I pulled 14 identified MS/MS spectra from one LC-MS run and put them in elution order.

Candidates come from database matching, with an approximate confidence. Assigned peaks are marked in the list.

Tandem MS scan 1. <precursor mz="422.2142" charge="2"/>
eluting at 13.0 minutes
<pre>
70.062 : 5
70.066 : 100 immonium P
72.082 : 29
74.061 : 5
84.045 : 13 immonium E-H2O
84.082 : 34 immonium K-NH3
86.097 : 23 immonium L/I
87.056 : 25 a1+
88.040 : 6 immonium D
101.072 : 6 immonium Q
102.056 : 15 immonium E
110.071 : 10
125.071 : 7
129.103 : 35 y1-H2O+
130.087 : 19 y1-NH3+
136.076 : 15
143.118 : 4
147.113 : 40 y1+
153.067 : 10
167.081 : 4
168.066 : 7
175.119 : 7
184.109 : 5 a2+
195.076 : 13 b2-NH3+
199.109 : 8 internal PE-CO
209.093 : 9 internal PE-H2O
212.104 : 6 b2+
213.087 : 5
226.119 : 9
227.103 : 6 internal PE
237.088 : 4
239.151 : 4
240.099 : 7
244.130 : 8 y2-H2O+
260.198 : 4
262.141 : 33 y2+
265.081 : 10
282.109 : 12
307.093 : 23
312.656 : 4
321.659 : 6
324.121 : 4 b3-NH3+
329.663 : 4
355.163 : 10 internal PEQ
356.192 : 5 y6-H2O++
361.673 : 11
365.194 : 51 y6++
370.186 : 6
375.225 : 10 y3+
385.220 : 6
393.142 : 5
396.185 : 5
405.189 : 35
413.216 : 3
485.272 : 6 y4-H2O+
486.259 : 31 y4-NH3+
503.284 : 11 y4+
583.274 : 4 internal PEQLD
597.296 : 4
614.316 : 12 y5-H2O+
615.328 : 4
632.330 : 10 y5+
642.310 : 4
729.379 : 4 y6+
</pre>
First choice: NPEQLDK (confidence 0.99)
Mods: none; Intensity explained: 67%; Cleavages seen: 6 of 6; Organism: Gibberella zeae

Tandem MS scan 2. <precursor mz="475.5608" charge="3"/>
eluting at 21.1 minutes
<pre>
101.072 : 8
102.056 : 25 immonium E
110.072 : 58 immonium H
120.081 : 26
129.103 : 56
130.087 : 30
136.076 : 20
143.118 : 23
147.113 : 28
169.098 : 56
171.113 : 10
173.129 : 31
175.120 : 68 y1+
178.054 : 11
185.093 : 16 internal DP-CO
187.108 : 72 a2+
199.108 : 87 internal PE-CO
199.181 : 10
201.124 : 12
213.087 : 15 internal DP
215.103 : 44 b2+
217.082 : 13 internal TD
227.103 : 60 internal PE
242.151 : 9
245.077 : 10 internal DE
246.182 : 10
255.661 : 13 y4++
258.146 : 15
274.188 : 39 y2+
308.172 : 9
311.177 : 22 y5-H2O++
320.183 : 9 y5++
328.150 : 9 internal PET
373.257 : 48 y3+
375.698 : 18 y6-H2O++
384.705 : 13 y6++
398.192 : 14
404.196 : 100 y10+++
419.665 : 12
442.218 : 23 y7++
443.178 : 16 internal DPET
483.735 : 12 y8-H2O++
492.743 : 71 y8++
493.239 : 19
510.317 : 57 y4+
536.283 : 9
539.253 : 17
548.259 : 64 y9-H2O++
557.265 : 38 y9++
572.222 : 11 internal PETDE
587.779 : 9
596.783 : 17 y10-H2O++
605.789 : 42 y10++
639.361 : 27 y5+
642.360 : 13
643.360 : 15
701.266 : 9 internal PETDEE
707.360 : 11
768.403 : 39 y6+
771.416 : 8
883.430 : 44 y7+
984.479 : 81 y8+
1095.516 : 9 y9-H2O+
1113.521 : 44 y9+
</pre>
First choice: VDPETDEEHVVR (confidence 0.99)
Mods: none; Intensity explained: 73%; Cleavages seen: 10 of 11; Organism: Gibberella zeae

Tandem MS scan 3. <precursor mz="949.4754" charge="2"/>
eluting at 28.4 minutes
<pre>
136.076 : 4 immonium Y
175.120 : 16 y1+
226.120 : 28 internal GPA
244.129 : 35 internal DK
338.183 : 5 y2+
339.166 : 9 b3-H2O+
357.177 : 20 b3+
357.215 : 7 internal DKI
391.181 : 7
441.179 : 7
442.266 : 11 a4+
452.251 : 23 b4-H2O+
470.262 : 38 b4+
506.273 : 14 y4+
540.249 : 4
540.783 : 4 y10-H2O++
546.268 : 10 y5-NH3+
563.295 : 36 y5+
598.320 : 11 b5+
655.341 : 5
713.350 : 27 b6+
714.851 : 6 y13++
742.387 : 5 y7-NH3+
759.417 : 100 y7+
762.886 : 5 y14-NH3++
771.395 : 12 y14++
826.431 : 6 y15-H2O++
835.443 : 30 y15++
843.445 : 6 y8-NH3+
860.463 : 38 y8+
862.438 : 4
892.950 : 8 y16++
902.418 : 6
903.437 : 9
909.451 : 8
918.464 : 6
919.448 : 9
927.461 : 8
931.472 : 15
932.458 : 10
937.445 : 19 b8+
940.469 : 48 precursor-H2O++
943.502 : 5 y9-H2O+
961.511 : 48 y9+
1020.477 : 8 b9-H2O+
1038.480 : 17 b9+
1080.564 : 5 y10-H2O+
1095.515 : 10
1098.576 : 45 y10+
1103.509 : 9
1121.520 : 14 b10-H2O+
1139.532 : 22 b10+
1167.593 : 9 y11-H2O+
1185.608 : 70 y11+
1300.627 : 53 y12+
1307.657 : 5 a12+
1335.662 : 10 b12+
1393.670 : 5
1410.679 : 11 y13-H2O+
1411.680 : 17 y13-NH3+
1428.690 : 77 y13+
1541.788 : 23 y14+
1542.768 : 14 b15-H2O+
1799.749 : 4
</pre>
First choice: (ac)-ADKIQDSHTTPVGPAYR (confidence 0.99)
Mods: acetylation on the N-terminus; Intensity explained: 89%; Cleavages seen: 14 of 16; Organism: Gibberella zeae

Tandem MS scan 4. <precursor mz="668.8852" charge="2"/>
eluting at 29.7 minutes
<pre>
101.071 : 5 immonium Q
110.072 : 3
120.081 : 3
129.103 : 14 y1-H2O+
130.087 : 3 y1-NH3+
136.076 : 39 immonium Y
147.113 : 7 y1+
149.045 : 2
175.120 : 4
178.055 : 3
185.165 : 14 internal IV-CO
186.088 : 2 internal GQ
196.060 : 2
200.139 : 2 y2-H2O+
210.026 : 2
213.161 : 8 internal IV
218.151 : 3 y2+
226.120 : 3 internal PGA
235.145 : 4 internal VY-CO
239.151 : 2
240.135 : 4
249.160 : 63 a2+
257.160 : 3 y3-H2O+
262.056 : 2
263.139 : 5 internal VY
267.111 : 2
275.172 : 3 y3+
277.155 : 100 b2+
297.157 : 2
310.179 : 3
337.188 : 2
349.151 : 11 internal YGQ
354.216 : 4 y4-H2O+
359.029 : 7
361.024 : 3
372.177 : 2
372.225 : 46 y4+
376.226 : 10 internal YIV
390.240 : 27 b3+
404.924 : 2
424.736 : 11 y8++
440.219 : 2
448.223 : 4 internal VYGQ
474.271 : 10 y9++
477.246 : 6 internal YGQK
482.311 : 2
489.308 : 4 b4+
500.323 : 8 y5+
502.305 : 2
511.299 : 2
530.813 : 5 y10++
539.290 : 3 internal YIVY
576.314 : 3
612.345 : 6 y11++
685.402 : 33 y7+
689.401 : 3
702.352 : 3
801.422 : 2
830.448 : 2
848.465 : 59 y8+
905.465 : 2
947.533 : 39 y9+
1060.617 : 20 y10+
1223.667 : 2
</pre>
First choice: IYIVYGQKPGAK (confidence 0.99)
Mods: none; Intensity explained: 89%; Cleavages seen: 10 of 11; Organism: Gibberella zeae

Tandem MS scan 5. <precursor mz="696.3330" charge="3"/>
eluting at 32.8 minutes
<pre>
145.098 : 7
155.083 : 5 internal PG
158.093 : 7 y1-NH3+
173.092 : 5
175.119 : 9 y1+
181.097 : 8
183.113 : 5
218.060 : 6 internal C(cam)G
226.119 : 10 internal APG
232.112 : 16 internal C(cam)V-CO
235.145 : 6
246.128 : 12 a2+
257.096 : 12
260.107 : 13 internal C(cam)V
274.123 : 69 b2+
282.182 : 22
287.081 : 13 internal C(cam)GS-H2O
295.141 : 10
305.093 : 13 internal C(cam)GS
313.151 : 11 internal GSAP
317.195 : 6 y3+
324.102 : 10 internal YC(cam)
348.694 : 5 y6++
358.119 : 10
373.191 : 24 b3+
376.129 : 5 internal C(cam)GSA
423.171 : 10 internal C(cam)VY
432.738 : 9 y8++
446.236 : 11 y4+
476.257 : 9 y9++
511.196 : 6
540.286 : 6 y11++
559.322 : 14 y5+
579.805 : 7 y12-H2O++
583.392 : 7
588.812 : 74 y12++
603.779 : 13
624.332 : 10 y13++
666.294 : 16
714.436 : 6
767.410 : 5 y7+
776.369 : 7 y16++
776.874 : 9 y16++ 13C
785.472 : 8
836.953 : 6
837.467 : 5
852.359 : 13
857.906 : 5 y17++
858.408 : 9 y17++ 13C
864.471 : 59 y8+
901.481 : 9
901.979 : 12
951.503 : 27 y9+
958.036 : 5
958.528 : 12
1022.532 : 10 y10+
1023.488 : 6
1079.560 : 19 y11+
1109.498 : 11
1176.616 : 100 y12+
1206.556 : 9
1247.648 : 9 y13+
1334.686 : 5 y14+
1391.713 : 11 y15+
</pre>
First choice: IC(cam)VYC(cam)GSAPGASPAHIEAAR (confidence 0.99)
Mods: carbamidomethylation on C2 and carbamidomethylation on C5; Intensity explained: 74%; Cleavages seen: 17 of 19; Organism: Gibberella zeae

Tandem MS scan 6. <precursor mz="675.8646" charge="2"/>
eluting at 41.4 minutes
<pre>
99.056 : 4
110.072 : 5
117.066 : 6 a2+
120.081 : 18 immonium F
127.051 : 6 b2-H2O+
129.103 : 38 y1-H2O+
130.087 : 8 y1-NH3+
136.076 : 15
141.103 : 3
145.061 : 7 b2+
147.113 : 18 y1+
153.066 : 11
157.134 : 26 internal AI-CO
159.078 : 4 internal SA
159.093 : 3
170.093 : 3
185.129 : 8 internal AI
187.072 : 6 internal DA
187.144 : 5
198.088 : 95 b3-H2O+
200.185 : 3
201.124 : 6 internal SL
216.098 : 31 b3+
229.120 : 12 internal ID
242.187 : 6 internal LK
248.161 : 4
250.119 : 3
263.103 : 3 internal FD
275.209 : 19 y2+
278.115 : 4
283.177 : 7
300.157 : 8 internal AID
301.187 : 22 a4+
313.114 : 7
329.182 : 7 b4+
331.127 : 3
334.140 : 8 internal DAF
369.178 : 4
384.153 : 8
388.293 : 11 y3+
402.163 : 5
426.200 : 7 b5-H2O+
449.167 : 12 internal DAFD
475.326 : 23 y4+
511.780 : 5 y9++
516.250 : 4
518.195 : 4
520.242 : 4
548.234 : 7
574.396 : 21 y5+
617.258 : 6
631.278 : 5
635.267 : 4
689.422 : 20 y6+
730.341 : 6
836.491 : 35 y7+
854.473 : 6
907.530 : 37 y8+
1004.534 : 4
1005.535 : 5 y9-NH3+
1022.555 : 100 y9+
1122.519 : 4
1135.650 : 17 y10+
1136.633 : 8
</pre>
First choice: GSAIDAFDVSLKK (confidence 0.99)
Mods: none; Intensity explained: 80%; Cleavages seen: 11 of 12; Organism: Gibberella zeae

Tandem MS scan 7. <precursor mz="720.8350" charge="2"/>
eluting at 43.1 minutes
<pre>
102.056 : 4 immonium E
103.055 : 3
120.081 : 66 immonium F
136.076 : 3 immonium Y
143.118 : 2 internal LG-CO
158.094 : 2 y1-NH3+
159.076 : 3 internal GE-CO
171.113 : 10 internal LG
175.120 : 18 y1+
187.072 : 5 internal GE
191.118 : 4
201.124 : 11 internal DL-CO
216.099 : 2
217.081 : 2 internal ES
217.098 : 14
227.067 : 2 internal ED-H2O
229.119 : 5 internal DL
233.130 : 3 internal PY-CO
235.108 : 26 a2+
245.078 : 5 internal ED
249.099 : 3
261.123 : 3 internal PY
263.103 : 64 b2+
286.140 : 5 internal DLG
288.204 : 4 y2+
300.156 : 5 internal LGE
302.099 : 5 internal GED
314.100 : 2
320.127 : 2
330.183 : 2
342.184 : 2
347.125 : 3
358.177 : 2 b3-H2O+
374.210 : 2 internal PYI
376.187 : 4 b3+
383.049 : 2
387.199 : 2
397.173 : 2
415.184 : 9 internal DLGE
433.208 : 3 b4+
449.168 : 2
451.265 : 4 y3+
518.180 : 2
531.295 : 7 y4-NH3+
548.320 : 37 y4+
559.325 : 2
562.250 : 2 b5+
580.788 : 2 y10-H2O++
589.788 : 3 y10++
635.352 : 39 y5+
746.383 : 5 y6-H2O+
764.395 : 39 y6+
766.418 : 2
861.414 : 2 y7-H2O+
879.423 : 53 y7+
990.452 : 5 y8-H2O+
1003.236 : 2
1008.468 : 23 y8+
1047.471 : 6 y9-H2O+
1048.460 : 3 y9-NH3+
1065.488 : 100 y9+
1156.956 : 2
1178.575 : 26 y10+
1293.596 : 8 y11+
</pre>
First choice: FDLGEDESPYIR (confidence 0.99)
Mods: none; Intensity explained: 92%; Cleavages seen: 11 of 11; Organism: Gibberella zeae

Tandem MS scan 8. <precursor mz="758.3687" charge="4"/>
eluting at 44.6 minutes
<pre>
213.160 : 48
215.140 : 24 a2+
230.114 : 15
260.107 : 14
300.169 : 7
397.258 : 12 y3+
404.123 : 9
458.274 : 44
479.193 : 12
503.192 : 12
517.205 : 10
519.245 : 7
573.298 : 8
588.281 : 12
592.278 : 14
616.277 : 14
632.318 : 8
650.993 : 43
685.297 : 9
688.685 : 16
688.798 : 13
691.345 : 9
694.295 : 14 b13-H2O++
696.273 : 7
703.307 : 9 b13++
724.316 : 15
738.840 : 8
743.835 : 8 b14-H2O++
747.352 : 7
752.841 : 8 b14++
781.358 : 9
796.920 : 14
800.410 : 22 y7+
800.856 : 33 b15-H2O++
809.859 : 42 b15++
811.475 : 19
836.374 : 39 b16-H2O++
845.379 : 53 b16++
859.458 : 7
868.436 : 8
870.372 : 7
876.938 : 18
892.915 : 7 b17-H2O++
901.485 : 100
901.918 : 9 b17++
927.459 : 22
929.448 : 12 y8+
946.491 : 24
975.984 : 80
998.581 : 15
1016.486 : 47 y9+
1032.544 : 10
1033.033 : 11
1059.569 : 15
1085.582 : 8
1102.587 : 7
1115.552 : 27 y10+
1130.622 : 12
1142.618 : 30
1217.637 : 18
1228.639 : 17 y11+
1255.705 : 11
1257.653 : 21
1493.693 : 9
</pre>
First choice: ELADIQHDHDSSGVNAILVSEGNMTHLK (confidence 0.90)
Mods: none; Intensity explained: 31%; Cleavages seen: 10 of 27; Organism: Gibberella zeae

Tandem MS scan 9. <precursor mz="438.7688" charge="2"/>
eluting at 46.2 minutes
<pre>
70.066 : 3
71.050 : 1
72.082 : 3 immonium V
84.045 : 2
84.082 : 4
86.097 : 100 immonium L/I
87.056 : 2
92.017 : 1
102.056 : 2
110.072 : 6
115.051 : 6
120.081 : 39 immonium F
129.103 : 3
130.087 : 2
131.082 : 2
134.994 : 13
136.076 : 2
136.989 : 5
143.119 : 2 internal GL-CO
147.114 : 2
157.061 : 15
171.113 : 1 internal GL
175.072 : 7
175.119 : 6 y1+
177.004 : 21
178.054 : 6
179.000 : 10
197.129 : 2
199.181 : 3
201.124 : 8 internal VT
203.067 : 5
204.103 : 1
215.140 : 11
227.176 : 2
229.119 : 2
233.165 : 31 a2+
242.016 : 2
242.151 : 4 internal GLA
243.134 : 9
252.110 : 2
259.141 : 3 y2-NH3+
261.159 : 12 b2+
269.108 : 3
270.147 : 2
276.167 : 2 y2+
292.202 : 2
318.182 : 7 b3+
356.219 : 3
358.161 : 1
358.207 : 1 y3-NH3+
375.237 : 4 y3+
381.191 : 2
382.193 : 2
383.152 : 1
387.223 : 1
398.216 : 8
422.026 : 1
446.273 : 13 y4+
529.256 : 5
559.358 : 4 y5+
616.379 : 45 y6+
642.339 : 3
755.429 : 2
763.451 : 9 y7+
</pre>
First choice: LFGLAVTR (confidence 0.99)
Mods: none; Intensity explained: 61%; Cleavages seen: 7 of 7
Probably co-isolated: SDLELLLMHNK, 3+, precursor 438.24. Ions: 147.114 y1+ | 203.067 b2+ | 398.216 y3+ | 529.256 y4+ | 642.339 y5+ | 755.429 y6+

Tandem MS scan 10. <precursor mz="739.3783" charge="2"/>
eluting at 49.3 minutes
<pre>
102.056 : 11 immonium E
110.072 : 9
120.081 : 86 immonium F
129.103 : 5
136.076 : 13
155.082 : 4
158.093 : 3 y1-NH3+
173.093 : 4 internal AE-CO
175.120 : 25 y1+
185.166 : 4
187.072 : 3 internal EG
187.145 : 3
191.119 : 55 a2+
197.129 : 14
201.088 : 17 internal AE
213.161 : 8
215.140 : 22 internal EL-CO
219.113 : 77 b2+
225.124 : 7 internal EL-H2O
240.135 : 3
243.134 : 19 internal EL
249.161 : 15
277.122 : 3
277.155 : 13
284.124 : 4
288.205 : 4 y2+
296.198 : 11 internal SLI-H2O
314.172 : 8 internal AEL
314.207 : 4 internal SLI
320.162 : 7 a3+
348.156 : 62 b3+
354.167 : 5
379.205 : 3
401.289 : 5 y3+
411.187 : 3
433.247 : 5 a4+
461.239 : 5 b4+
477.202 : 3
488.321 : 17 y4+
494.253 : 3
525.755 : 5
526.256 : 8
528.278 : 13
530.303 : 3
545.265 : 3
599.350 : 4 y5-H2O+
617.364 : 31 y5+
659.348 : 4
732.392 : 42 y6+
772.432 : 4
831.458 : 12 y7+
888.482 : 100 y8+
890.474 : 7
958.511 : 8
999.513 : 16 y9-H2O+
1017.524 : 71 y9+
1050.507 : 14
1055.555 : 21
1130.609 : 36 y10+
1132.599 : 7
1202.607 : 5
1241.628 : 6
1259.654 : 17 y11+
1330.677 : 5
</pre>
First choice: FAELEGVDESLIR (confidence 0.99)
Mods: none; Intensity explained: 78%; Cleavages seen: 11 of 12; Organism: Gibberella zeae

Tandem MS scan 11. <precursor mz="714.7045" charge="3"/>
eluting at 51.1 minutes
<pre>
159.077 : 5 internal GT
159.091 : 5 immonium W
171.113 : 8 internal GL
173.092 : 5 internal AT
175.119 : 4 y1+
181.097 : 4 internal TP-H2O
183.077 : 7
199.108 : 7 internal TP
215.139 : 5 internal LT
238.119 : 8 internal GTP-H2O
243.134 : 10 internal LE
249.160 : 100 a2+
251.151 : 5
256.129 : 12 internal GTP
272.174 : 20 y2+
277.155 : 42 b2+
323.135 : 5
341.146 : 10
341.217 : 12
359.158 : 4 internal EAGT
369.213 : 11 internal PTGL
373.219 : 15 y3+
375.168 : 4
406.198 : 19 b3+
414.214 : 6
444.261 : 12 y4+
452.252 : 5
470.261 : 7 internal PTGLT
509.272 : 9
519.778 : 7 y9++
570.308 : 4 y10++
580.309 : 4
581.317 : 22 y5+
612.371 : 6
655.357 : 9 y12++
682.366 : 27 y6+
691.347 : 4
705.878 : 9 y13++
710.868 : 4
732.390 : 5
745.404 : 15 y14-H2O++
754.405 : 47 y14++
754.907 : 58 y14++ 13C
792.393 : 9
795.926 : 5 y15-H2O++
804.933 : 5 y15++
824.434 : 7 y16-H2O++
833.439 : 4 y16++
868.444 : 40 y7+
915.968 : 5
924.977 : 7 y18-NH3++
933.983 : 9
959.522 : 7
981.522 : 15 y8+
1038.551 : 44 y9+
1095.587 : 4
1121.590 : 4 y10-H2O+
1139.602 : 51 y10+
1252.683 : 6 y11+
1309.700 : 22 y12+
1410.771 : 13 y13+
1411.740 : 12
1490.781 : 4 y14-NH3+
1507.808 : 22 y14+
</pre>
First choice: YLEAGTPTGLTGLWTHATPR (confidence 0.99)
Mods: none; Intensity explained: 85%; Cleavages seen: 18 of 19; Organism: Gibberella zeae

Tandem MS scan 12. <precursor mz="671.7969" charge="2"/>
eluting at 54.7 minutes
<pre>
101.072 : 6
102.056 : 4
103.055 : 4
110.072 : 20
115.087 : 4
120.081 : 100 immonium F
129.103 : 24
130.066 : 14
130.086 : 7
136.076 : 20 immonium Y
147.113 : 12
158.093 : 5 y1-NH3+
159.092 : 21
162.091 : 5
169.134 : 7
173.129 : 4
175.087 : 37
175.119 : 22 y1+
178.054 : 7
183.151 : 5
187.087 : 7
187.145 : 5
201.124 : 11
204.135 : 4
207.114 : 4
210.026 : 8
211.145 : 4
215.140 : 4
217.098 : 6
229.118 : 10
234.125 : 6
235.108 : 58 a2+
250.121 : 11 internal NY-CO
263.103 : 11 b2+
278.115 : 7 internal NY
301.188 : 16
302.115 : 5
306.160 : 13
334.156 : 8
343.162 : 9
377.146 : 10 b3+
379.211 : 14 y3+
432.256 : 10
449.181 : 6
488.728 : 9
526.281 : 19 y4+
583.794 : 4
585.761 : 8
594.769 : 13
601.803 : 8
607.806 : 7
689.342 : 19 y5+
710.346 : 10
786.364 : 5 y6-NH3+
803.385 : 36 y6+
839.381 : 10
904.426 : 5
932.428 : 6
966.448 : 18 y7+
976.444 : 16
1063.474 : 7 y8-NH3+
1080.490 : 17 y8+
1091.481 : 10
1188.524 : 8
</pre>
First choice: DFNYNYFGFR (confidence 0.99)
Mods: none; Intensity explained: 46%; Cleavages seen: 7 of 9; Organism: Gibberella zeae

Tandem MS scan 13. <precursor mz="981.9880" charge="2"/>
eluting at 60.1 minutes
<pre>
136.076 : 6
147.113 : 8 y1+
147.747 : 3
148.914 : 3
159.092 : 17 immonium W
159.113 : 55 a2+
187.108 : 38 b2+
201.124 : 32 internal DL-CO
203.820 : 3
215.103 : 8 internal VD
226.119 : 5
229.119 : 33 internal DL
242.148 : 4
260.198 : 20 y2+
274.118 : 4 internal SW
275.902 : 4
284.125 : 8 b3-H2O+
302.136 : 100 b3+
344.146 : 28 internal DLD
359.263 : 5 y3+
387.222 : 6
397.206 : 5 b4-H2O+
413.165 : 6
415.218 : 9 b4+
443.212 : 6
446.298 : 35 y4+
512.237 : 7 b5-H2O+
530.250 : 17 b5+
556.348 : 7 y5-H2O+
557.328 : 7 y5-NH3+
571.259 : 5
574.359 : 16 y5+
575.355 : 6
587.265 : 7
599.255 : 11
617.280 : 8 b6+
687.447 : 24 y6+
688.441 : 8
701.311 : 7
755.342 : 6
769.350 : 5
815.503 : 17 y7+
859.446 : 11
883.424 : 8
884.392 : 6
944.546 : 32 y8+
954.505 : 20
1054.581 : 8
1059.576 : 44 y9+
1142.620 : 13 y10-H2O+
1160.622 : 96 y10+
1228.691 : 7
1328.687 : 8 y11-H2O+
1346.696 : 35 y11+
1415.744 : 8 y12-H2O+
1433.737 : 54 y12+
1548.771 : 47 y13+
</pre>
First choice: SVDLDSWTDEQLQSVLK (confidence 0.99)
Mods: none; Intensity explained: 84%; Cleavages seen: 15 of 16; Organism: Gibberella zeae

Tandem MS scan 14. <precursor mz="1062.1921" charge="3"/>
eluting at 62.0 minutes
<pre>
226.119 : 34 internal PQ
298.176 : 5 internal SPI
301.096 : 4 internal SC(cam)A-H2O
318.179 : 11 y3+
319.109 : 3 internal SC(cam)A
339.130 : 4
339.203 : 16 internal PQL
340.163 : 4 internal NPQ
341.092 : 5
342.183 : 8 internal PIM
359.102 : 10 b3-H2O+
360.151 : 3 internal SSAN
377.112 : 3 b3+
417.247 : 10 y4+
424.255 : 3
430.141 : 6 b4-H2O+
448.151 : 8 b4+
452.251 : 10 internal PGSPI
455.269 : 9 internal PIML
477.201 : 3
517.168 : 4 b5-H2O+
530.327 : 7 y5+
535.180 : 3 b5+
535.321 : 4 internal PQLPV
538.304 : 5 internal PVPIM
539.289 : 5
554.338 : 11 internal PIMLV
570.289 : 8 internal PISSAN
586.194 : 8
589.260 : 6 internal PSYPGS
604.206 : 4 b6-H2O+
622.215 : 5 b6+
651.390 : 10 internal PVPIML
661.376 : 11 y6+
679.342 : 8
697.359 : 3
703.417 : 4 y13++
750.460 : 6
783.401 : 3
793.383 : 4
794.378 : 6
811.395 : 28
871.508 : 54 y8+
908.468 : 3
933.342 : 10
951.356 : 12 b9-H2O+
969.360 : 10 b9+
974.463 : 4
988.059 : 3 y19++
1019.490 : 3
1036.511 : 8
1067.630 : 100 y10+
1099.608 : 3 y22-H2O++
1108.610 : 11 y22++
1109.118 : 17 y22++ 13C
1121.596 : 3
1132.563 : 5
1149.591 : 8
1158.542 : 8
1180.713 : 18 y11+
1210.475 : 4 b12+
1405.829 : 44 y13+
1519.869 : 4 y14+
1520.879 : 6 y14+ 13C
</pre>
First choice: ESC(cam)ASSPSYPGSPISSANPQLPVPIMLVGNK (confidence 0.99)
Mods: carbamidomethylation on C3; Intensity explained: 79%; Cleavages seen: 15 of 30; Organism: Gibberella zeae

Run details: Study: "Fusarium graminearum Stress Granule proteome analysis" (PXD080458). The sample under study is from Fusarium graminearum. Experimental condition: extract: stress granule-enriched fraction. Protease used: trypsin. Spectra from Q Exactive.